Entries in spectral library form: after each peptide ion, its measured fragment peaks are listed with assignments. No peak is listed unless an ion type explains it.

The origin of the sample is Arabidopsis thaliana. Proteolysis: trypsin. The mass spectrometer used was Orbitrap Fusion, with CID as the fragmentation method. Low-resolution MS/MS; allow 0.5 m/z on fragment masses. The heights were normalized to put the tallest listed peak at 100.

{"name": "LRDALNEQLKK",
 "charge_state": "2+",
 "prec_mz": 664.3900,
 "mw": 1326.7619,
 "m_z": [655.82,1053.54,812.37,516.34,628.35,569.27,1054.57],
 "ab": [100,36,24,23,23,19,12],
 "label": ["prec-18^2","b9","b7","y4","y5-17","b5","b9 13C"]}
Est. probability: 0.95

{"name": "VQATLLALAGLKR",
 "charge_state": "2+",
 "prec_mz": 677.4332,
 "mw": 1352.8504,
 "m_z": [668.34,841.56,728.44,544.39,627.87,1126.74,563.79,842.63],
 "ab": [100,88,61,56,51,51,33,31],
 "label": ["prec-18^2","y8","y7","y5","y12^2","y11","y11^2","y8 13C"]}
Est. probability: 0.99